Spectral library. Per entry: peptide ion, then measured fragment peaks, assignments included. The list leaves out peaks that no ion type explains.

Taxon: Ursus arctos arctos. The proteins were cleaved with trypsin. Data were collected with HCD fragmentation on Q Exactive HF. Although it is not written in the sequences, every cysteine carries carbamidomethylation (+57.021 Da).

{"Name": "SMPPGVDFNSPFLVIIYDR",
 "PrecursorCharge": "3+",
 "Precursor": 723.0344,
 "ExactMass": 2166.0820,
 "productMz": [175.12, 185.16, 191.08, 213.16, 217.13, 219.08, 245.13, 273.12, 290.15, 358.21, 369.18, 381.21, 436.18, 453.21, 466.23, 566.29, 613.30, 679.38, 778.45, 891.53, 975.02, 1032.45, 1038.60, 1135.65, 1222.69],
 "i": [419, 149, 171, 128, 165, 87, 112, 70, 65, 76, 72, 87, 107, 398, 211, 737, 82, 999, 722, 344, 120, 62, 170, 317, 59],
 "ann": ["y_1", "int(LV-CO)", "a_2", "int(LV)", "int(PF-CO)", "b_2", "int(PF)", "y_2-NH3", "y_2", "int(PFL)", "int(PGVD)", "y_6-NH3++", "y_3-NH3", "y_3", "int(PPGVD)", "y_4", "int(PPGVDF)", "y_5", "y_6", "y_7", "y_17++", "b_10", "y_8", "y_9", "y_10"]}
Probability: 0.99

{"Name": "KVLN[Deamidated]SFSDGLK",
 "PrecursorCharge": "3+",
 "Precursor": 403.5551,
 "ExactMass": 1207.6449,
 "productMz": [84.08, 86.10, 101.11, 120.08, 129.10, 130.09, 143.12, 147.11, 171.11, 175.07, 200.18, 203.07, 210.16, 211.14, 228.17, 260.09, 260.20, 286.14, 316.15, 317.22, 323.24, 333.68, 341.25, 373.17, 428.29, 432.25, 438.27, 456.28, 501.27, 515.32, 519.28, 525.30, 543.31, 648.33, 666.35],
 "i": [415, 260, 28, 999, 279, 99, 31, 195, 18, 28, 17, 45, 25, 24, 29, 135, 35, 19, 17, 221, 30, 16, 50, 20, 19, 115, 85, 54, 24, 18, 392, 56, 71, 19, 94],
 "ann": ["imm. K-NH3", "imm. L/I", "a_1", "imm. F", "y_1-H2O", "y_1-NH3", "int(GL-CO)", "y_1", "int(GL)", "int(N[Deamidated]S-CO)", "a_2", "int(N[Deamidated]S)", "b_2-H2O", "b_2-NH3", "b_2", "int(SDG)", "y_2", "int(DGL)", "int(LN[Deamidated]S)", "y_3", "b_3-H2O", "y_6++", "b_3", "int(SDGL)", "a_4", "y_4", "b_4-H2O", "b_4", "y_5-H2O", "a_5", "y_5", "b_5-H2O", "b_5", "y_6-H2O", "y_6"]}
Probability: 0.99